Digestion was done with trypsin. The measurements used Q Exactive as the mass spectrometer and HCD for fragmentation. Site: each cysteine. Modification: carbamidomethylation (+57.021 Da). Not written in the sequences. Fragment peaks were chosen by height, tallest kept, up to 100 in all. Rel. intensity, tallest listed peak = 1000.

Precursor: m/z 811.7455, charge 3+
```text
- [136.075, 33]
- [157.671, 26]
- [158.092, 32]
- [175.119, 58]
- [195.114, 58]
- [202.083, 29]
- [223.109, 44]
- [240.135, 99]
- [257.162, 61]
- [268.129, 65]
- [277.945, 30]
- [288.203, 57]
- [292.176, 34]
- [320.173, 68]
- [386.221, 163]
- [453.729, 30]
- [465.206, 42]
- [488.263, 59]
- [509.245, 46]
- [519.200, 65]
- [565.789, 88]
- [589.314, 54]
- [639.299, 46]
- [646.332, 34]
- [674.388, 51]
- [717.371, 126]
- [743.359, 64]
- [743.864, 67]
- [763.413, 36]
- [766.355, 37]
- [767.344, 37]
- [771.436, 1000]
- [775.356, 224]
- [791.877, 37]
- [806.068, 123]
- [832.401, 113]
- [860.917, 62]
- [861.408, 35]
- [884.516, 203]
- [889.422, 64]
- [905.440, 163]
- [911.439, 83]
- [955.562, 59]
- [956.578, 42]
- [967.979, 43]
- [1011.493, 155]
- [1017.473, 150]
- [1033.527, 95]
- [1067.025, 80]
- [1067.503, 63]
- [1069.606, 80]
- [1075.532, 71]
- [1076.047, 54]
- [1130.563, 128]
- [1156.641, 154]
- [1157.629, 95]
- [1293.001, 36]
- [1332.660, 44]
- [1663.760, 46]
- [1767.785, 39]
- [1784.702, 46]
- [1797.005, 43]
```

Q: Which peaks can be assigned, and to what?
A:
175.119  y1 +R
288.203  y2 +L
674.388  y6
771.436  y7 +P
386.221  y7²⁺
884.516  y8 +L
955.562  y9 +A
1069.606  y10 +N
1156.641  y11 +S
320.173  b2 +RY
488.263  b4 +PA
589.314  b5 +T
646.332  b6 +G
717.371  b7 +A
832.401  b8 +N(+0.98)
889.422  b9 +G
1017.473  b10 +Q
509.245  b10²⁺
1130.563  b11 +L
565.789  b11²⁺
639.299  b12²⁺ +M(+15.99)
775.356  b15²⁺ +SNA
158.092  y1-NH3
766.355  b15-H2O²⁺
292.176  a2
806.068  prec-NH3³⁺
202.083  int. SN
136.075  imm(Y)

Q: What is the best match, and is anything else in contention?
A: RYPATGAN(+0.98)GQLM(+15.99)SNALPSGLELR (0.99)

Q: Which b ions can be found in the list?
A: b2, b4, b5, b6, b7, b8, b9, b10, b11, b12 and b15.